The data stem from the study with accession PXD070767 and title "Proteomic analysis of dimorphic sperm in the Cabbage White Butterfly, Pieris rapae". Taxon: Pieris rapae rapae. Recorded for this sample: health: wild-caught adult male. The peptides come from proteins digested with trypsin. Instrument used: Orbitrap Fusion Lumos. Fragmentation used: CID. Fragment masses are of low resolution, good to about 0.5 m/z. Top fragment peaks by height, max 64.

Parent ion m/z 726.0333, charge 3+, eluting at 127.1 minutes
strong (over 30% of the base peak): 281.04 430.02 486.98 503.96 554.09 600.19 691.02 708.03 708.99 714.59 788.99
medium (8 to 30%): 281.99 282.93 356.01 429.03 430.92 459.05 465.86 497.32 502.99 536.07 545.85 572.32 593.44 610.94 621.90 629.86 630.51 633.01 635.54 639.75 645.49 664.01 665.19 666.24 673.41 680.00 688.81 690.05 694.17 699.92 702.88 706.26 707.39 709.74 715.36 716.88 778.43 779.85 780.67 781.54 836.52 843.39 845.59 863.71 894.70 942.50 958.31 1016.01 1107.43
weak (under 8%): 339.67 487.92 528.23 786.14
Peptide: [-17.0265]-QNNFLQDILNSQLEFIEK, secure, 99%
Modified residues: cyclisation to pyroglutamate on the N-terminus
Elemental formula: C98H150N24O32
Calculated mass: 2175.0848 Da
Precursor mass error: -3.1 ppm
Explained intensity: 29%
Cleavages seen: 10 of 17
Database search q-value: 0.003
Measured neutral mass: 2175.078 Da
Assigned peaks:
486.98 → b(4)
487.92 → b(4) M+1
497.32 → y(8)^2
536.07 → y(4)
554.09 → y(9)^2
600.19 → b(5)
610.94 → y(10)^2
665.19 → y(5)
691.02 → b(12)-18^2
699.92 → b(12)^2
778.43 → y(6)
788.99 → y(13)^2
843.39 → b(7)
845.59 → y(14)^2
894.70 → b(15)^2
1107.43 → y(9)